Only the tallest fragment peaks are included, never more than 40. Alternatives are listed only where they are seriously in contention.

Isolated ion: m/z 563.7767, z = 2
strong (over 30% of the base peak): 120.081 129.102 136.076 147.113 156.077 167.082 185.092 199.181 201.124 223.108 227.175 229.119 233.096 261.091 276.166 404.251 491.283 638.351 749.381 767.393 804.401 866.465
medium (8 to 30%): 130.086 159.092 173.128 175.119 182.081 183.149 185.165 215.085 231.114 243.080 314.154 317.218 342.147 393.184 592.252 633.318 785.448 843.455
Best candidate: EMVEFSSGLK
Conf.: 0.99
Modified residues: none
Formula: C49H79N11O17S
Monoisotopic mass: 1125.5376 Da
Error: +1.1 ppm
Intensity explained: 52%
Backbone bonds with an ion: 7 of 9
From protein: ATP synthase F(1) complex subunit alpha, mitochondrial (Atp5f1a, Q03265)
Position in protein: 94-103
Organism: Mus musculus
Neutral mass: 1125.539 Da
Order not fixed by the main ion series: E1-M2, G8-L9
Identified fragments: y_6 at 638.351 | y_7 at 767.393 | a_2 at 233.096 | imm(F) at 120.081 | y_5 at 491.283 | y_8 at 866.465 | int(VE-CO) at 201.124 | y_1-H2O at 129.102 | int(VE) at 229.119 | y_7-H2O at 749.381 | b_2 at 261.091 | y_4 at 404.251 | y_1 at 147.113 | b_3-H2O at 342.147 | y_3 at 317.218 | y_1-NH3 at 130.086 | b_2-H2O at 243.080

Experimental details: The sample originates from Mus musculus. Conditions of this sample: material: kidney mitochondrial membranes; genotype: wild type; health: healthy; time: age 4-5 weeks. Cleaved with trypsin. MS2 spectra: HCD, acquired on Q Exactive HF.